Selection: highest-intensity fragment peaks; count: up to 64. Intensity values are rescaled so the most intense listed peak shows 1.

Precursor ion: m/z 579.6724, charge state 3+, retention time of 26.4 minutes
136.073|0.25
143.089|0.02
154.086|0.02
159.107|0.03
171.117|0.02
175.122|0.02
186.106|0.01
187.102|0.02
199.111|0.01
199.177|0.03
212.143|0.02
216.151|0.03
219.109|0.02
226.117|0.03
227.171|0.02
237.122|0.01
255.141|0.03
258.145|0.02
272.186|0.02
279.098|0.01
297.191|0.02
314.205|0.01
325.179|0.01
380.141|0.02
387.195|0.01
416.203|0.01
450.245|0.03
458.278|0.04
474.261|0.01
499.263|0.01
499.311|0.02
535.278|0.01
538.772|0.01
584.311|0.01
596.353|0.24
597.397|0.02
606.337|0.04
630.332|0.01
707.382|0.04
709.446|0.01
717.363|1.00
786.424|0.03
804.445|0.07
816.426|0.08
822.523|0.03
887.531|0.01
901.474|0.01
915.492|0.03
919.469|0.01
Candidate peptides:
#1 [iTRAQ4plex]-ALEGSDVVIIPAGVPR [99%]
PTMs: an iTRAQ 4-plex tag on the N-terminus
Elemental formula: C75[13C]3H133N20[15N]O23
Theoretical neutral mass: 1735.9954 Da
Bonds covered: 10 of 15
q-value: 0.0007
Source protein: malate dehydrogenase (COLO4_17607, A0A1R3JCA1)
Location: 511-526
Stretches of unproven order: L2-E3, G4-D6, A12-V14
Peaks accounted for: {"y1": 175.12, "b1": 216.15, "int. PAG": 226.12, "y2-NH3": 255.14, "y2": 272.19, "int. LEGS": 387.20, "b3": 458.28, "y5": 499.31, "b5-H2O": 584.31, "y6": 596.35, "y7": 709.45, "b6": 717.36, "b7": 816.43, "y8": 822.52, "b8": 915.49}

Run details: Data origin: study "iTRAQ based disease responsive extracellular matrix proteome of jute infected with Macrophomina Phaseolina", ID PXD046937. Species of origin: Corchorus olitorius. ECM proteins extracted with CaCl2 buffer from seedlings, acetone washed, trypsin digested, iTRAQ 4-plex labelled, pooled, SCX fractionated into 8 fractions, nanoLC-MS/MS on TripleTOF 6600 in IDA mode. Sample conditions: run type: fraction series; material: seedling extracellular matrix; extract: CaCl2-extracted cell wall proteins; itraq mix: uninfected control (114), Macrophomina phaseolina infected 24 h (115), 48 h (116), 96 h (117); fraction: SCX fraction 6. Cleaved with trypsin. Spectrometer: TripleTOF 6600.